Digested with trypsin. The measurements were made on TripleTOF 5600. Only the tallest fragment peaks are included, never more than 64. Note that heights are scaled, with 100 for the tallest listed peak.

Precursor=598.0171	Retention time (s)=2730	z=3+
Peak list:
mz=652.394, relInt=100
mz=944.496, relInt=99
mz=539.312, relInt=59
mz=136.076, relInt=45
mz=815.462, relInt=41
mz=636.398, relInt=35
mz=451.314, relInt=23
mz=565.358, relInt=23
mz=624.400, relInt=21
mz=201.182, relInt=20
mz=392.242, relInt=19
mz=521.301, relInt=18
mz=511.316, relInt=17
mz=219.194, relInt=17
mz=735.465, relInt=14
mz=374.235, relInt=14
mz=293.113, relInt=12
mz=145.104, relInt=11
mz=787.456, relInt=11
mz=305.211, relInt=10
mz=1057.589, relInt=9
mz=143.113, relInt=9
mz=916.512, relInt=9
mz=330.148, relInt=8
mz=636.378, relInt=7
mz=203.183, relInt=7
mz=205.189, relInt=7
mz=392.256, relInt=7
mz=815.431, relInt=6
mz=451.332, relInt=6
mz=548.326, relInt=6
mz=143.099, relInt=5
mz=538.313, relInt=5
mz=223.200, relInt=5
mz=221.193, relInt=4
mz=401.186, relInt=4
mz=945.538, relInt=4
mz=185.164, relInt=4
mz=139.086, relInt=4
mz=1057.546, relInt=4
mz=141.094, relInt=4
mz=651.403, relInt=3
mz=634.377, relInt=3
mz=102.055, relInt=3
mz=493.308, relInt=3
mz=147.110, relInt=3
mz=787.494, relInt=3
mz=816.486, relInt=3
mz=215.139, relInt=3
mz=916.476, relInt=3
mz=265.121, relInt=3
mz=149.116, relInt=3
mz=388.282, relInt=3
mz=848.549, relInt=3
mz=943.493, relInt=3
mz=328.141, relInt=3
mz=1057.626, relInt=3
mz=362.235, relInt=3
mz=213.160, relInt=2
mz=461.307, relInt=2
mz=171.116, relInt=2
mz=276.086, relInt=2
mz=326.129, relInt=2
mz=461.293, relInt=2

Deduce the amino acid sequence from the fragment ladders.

The precursor at m/z 598.0171 with charge 3+ has a neutral mass of 1791.029 Da.

y ions: C-terminus first, starting mass water plus a proton (19.018):
y1 451.314: +432.296 = K(+304.21)
y2 565.358: +114.044 = N
y3 636.398: +71.040 = A
y4 735.465: +99.067 = V
y5 848.549: +113.084 = L/I
MH+ minus the last y ion: 943.49 = an open gap

b ions read from the N-terminal end; the starting point is a proton (1.007):
b1 392.242: +391.235 = S with the terminal +304.21
b2 539.312: +147.070 = F
b3 652.394: +113.082 = L/I
b4 815.462: +163.068 = Y
b5 944.496: +129.034 = E
b6 1057.589: +113.093 = L/I

Match: [iTRAQ8plex]-SFLYEIVANK[iTRAQ8plex], calculated mass 1791.039 Da. Telling L from I takes more than these masses.

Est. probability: 99%
Annotated peaks: 652.394 b3 | 944.496 b5 | 539.312 b2 | 136.076 imm(Y) | 815.462 b4 | 636.398 y3 | 451.314 y1 | 565.358 y2 | 624.400 a3 | 392.242 b1 | 521.301 b2-H2O | 511.316 a2 | 735.465 y4 | 293.113 int. YE | 305.211 tag ion | 1057.589 b6 | 548.326 y2-NH3 | 185.164 int. IV-CO | 634.377 b3-H2O | 102.055 imm(E) | 848.549 y5 | 213.160 int. IV